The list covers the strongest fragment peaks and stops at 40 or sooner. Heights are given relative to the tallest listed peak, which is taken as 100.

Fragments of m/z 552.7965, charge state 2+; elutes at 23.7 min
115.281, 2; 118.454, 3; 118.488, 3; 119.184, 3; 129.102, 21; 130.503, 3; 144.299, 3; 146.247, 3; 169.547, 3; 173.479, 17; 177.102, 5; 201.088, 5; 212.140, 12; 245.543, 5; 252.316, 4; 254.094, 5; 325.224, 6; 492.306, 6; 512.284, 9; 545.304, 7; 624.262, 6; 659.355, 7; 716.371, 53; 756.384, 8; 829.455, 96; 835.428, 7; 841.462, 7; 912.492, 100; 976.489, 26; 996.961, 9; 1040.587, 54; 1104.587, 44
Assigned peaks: 545.304 [y5], 659.355 [y6 +N], 716.371 [y7 +G], 829.455 [y8 +L], 976.489 [y9 +M[Oxidation]], 201.088 [y2-H2O], 912.492 [y9-CH4SO], 212.140 [b2-CH4SO], 325.224 [b3-CH4SO], 756.384 [b7-NH3], 1104.587 [parent]
Candidates, best first:
#1 KM[Oxidation]LGNGRLEA	0.99
PTMs: oxidation on M2 | Molecular formula: C45H81N15O15S | Share of listed intensity explained: 67% | Order not fixed by the main ion series: G6-A10

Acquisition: The sample was taken from Homo sapiens. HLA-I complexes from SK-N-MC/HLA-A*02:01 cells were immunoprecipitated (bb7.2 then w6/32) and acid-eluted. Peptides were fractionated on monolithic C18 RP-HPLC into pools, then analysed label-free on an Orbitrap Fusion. Sample conditions: run type: fraction series; strain: SK-N-MC expressing HLA-A*02:01; material: cells; health: Ewing sarcoma; treatment: untreated; extract: HLA class I peptides (bb7.2 immunoprecipitation); fraction: 3. Sample preparation did not include digestion with a protease. Spectra from Orbitrap Fusion.